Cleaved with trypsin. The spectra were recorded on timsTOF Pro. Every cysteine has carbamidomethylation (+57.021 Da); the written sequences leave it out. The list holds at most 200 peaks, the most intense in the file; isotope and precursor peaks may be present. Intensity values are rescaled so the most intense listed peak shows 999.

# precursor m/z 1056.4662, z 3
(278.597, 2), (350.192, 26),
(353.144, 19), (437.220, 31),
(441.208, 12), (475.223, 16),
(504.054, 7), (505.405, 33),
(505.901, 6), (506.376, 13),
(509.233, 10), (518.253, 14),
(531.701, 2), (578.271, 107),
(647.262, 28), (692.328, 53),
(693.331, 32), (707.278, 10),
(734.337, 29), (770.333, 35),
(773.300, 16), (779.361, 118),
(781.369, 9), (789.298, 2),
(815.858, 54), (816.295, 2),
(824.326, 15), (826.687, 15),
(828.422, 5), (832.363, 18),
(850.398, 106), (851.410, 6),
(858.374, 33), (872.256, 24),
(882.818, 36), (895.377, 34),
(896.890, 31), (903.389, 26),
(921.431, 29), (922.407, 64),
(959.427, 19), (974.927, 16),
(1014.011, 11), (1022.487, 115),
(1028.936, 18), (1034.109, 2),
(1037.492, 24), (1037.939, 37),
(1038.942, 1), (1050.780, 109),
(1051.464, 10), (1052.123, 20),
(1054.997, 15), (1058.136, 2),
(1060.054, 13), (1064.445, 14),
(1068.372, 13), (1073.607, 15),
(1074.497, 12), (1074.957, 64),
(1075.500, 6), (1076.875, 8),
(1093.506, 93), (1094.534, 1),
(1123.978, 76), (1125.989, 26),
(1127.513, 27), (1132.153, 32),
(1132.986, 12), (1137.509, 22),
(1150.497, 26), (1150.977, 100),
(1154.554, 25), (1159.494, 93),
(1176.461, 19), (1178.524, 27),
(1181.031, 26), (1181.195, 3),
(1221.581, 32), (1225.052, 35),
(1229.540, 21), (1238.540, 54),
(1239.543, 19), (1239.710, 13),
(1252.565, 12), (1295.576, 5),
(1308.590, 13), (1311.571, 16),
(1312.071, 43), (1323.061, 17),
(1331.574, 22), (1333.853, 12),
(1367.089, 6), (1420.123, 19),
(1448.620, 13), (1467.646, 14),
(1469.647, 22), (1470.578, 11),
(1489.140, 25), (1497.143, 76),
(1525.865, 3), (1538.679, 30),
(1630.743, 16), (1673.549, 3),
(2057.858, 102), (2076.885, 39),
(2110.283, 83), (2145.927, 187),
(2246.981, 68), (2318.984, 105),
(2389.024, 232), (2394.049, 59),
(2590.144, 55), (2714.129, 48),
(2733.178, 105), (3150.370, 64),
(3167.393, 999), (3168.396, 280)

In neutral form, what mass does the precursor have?
Evaluating 3 × (m/z − 1.00728) gives 3166.377 Da.

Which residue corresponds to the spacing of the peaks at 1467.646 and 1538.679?
Peak-to-peak difference 71.033; matches alanine (A), residue mass 71.037.

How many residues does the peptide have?
The peptide is 34 residues long.

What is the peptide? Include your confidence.
AASTSGASSSSRSNSEAYSASQATAASNAASSSR (near certain)

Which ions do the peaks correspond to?
* 3167.393 = precursor
* 3168.396 = precursor iso1
* 2389.024 = b26
* 2145.927 = b23
* 779.361 = y8
* 1022.487 = y11
* 1050.780 = precursor-NH3+++
* 850.398 = y9
* 2733.178 = y29-NH3
* 2057.858 = b22-NH3
* 1150.977 = b25-NH3++
* 1159.494 = b25++
* 1093.506 = y12
* 1497.143 = b33++
* 1123.978 = b24++
* 2246.981 = b24
* 2590.144 = b28
* 1238.540 = b27++
* 692.328 = y7
* 2714.129 = b30-H2O
* 1312.071 = y27++ iso1
* 1037.939 = b22++
* 1221.581 = y13
* 693.331 = y7 iso1
* 1538.679 = b17
* 921.431 = y10
* 1181.031 = y24++
* 1150.497 = b25-H2O++
* 1469.647 = y31++
* 1137.509 = b13
* 1229.540 = b27-H2O++
* 1028.936 = b22-H2O++
* 475.223 = b6
* 1311.571 = y27++
* 1064.445 = b23-H2O++
* 1467.646 = b16
* 1308.590 = y14
* 1367.089 = y29-NH3++
* 1295.576 = b28++

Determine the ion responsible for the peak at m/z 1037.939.
That peak, m/z 1037.939, is b22++: the first 22 residues (AASTSGASSSSRSNSEAYSASQ), charge 2+.

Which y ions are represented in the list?
y7, y8, y9, y10, y11, y12, y13, y14, y24, y27 and y31.

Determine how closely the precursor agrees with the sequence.
With a calculated m/z of 1056.4738, the error comes to -7.2 ppm.